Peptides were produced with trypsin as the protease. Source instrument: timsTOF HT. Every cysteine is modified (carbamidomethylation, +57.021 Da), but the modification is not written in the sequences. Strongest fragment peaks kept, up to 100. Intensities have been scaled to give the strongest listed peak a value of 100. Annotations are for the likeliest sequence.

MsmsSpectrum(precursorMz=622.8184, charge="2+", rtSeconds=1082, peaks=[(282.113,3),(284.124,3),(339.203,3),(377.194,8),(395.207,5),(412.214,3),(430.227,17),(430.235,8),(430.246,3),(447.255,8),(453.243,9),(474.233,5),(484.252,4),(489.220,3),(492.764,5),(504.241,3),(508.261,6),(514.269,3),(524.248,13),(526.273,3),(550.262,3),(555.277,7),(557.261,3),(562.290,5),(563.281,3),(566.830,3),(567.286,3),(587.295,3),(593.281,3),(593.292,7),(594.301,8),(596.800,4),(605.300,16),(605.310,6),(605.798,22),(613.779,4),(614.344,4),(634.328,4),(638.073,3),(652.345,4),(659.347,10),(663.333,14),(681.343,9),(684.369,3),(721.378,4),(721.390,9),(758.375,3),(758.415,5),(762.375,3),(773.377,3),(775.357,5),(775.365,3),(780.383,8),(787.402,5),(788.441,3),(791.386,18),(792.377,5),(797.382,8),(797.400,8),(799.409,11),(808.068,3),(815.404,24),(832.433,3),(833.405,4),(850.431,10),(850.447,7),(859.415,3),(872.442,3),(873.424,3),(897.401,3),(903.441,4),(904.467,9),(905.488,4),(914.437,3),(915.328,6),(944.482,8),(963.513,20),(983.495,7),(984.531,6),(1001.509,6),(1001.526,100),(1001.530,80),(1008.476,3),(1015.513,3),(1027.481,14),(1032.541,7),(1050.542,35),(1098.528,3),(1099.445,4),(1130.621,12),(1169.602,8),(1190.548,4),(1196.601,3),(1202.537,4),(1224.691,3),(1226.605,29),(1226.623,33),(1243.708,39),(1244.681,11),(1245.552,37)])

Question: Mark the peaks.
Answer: internal PDA = 284.124; b(4)-H2O = 377.194; b(4) = 395.207; y(4)-H2O = 412.214; y(4) = 430.227; b(5) = 524.248; y(5) = 593.292; y(10)²⁺ = 594.301; b(6)-H2O = 634.328; b(6) = 652.345; y(6) = 721.390; b(7)-H2O = 797.400; b(7) = 815.404; y(7)-H2O = 832.433; y(7)-NH3 = 833.405; y(7) = 850.431; y(8) = 963.513; b(9) = 1027.481; y(9)-H2O = 1032.541; y(9) = 1050.542; b(10) = 1098.528; y(10)-H2O = 1169.602

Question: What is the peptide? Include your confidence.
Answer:
1. GHSLEKYPDAK 99%
Further peaks fit a co-eluting peptide: LKPLQTDKDGK [z=2] - y(4) = 447.255; y(6) = 663.333; y(7) = 791.386; y(8) = 904.467; y(9) = 1001.526